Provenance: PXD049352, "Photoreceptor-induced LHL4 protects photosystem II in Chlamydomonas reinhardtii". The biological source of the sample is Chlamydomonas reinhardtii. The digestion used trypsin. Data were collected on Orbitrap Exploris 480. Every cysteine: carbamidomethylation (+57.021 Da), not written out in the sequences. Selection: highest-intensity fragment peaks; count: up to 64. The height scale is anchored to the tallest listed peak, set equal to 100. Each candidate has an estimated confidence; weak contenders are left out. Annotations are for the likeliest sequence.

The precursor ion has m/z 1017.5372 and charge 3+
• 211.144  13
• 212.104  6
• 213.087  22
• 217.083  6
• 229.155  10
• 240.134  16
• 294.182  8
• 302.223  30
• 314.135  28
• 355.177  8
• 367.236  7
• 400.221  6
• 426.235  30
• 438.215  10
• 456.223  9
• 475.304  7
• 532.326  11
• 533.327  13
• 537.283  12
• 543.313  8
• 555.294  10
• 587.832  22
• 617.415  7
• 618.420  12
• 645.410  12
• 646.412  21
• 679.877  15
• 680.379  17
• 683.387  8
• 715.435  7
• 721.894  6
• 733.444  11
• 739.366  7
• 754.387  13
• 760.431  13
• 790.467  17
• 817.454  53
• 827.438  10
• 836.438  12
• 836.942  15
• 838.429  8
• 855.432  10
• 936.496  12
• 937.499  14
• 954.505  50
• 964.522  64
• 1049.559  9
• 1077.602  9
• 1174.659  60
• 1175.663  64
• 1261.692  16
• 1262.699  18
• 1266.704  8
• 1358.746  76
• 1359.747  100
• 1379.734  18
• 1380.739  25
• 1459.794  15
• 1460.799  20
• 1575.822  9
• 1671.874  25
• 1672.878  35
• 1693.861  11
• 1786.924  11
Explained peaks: 760.431 (y8); 817.454 (y9); 964.522 (y10); 1077.602 (y11); 1174.659 (y12); 587.832 (y12 2+); 1261.692 (y13); 1358.746 (y14); 679.877 (y14 2+); 1459.794 (y15); 1671.874 (y17); 836.438 (y17 2+); 400.221 (b4); 754.387 (b7); 855.432 (b8); 954.505 (b9); 1379.734 (b13); 827.438 (y17-H2O 2+); 240.134 (b5-H2O 2+); 936.496 (b9-H2O); 838.429 (b16-NH3 2+); 211.144 (int PI); 212.104 (int NP); 213.087 (int PD); 217.083 (int DT); 314.135 (int PDT); 355.177 (int PAW); 426.235 (int AEKP); 456.223 (int PAWT); 555.294 (int PAWTV); 680.379 (y14 2+ 13C); 836.942 (y17 2+ 13C); 937.499 (b9-H2O 13C); 1175.663 (y12 13C); 1262.699 (y13 13C); 1359.747 (y14 13C); 1380.739 (b13 13C); 1460.799 (y15 13C); 1672.878 (y17 13C)
Top candidate: AAEKPAWTVPTLNPDTPSPIFGGSTGGLLR (prob. 90%)
Chemical formula: C138H216N36O42
Explained intensity: 78%
Bonds covered: 13 of 29
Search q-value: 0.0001
Observed mass: 3049.590 Da
Residues whose order the peaks leave open: A1-K4, P5-W7, P10-N13, P14-D15, G23-R30